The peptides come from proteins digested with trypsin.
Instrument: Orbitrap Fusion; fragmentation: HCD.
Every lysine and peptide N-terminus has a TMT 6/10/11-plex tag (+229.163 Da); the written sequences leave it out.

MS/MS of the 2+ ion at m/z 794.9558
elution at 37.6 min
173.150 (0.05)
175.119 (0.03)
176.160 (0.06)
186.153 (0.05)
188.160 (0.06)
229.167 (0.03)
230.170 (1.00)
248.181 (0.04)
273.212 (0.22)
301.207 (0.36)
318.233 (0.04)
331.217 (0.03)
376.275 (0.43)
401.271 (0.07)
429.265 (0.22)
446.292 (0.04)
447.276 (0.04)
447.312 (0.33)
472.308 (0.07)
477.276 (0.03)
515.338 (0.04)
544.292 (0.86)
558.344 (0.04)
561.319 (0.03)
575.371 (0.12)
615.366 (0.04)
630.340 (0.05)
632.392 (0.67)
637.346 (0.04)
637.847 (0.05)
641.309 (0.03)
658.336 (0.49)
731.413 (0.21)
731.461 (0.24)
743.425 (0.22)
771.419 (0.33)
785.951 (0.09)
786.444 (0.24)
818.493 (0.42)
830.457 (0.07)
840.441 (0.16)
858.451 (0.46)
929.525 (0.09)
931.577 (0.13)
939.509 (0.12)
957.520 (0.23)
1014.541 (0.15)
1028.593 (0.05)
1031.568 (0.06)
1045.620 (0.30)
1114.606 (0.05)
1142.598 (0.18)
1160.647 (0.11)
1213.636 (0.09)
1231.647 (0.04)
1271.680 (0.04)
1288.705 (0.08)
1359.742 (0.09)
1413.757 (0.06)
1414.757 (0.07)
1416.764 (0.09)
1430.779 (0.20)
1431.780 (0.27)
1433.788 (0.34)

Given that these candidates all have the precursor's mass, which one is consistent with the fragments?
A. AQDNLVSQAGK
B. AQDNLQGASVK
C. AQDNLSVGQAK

(C)
The b and y ion matches total 14 for A, 12 for B and 20 for C.

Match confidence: 99%
Assignments: tag ion 230.170, b3 544.292, y4 632.392, b4 658.336, b6 858.451, y1 376.275, y6 818.493, b1 301.207, y2 447.312, b5 771.419, y8 1045.620, y5 731.461, parent-NH3²⁺ 786.444, b7 957.520, a5 743.425, a1 273.212, b2 429.265, b9 1142.598, b6-H2O 840.441, b8 1014.541, y7 931.577, y3 575.371, b7-H2O 939.509, y9 1160.647, b10 1213.636, a7 929.525, parent-H2O²⁺ 785.951, y10 1288.705, a6 830.457, a2 401.271, a4 630.340, y8-NH3 1028.593, a9 1114.606, y4-NH3 615.366, y3-NH3 558.344, y10-NH3 1271.680, b4-NH3 641.309